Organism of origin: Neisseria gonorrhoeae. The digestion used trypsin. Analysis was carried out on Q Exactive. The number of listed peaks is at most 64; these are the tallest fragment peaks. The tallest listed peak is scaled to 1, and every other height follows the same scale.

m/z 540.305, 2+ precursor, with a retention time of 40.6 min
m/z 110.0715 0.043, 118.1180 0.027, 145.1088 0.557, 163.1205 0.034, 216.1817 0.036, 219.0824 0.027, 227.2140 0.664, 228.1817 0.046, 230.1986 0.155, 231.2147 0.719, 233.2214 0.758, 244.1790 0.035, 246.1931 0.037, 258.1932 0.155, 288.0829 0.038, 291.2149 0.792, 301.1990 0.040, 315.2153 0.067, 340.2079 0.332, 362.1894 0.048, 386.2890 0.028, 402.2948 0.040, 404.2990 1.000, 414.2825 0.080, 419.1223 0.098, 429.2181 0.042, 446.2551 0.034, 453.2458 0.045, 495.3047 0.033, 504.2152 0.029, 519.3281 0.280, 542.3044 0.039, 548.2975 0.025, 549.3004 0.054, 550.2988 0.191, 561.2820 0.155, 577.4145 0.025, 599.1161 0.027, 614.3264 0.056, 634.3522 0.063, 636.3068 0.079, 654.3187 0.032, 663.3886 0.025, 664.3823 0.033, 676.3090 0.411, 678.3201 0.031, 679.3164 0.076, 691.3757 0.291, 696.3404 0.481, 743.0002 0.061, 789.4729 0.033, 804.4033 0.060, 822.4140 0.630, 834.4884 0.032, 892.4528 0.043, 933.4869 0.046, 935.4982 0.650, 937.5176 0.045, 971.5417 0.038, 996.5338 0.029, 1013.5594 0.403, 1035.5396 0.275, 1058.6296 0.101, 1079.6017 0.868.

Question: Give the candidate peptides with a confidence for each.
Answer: [iTRAQ4plex]-IMGDDIK[iTRAQ4plex]
Assignment confidence: near certain, 99%

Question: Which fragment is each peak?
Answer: y1 at 291.21 | y2 at 404.30 | y3 at 519.33 | y4 at 634.35 | y5 at 691.38 | y6 at 822.41 | b1 at 258.19 | b3 at 446.26 | b4 at 561.28 | b5 at 676.31 | y2-H2O at 386.29 | y6-H2O at 804.40 | a1 at 230.20 | prec at 1079.60 | int GDD at 288.08 | int MGDD at 419.12 | cleaved tag at 145.11

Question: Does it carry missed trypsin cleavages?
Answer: Zero missed sites.

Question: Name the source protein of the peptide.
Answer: Acetyltransferase component of pyruvate dehydrogenase complex (aceF, A0AAX2TS42), residues 247 to 253 (other genes whose proteins hold it: 1).

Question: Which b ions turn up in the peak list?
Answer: b1, b3, b4 and b5.